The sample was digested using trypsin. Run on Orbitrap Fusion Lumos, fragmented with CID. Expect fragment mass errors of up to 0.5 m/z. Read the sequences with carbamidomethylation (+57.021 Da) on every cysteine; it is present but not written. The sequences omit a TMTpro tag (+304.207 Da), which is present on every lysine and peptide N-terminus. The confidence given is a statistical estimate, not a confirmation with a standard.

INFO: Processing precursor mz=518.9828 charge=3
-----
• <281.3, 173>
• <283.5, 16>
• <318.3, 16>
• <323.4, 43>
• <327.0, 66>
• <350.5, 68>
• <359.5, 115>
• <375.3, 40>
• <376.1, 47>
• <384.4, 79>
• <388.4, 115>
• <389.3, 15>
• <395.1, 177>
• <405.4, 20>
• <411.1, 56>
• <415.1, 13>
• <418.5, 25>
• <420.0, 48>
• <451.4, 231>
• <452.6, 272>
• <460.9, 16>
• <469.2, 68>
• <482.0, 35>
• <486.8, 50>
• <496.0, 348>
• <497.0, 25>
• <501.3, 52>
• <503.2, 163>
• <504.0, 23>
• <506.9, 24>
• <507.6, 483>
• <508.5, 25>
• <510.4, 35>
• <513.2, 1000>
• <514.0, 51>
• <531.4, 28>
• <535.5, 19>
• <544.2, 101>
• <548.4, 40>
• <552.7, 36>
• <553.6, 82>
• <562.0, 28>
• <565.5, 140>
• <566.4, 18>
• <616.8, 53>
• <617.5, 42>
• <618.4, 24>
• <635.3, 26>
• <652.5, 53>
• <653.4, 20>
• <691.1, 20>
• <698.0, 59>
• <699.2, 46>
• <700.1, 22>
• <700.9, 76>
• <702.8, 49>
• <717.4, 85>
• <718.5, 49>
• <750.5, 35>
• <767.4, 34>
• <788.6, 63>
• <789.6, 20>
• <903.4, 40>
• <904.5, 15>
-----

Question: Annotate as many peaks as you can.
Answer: b(4)++ at 359.5, y(4)++ at 384.4, b(5)++ at 395.1, y(5)++ at 420.0, y(1)+ at 451.4, b(6)++ at 452.6, b(7)++ at 496.0, b(2)+ at 531.4, y(2)-NH3+ at 548.4, y(2)+ at 565.5, y(2)+ 13C at 566.4, y(3)+ at 652.5, y(3)+ 13C at 653.4, b(4)+ at 717.4, b(4)+ 13C at 718.5, y(4)+ at 767.4, b(5)+ at 788.6, b(5)+ 13C at 789.6

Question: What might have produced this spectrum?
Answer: ILSVADSNK [99%]

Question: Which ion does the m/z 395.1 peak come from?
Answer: What appears at m/z 395.1 is b(5)++, namely the first 5 residues (ILSVA), charge 2+.

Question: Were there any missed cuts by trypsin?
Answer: No, none.

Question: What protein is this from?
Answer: Plastin-1 (PLS1, Q14651), residues 59 to 67.

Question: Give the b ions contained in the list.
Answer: b2, b4, b5, b6 and b7.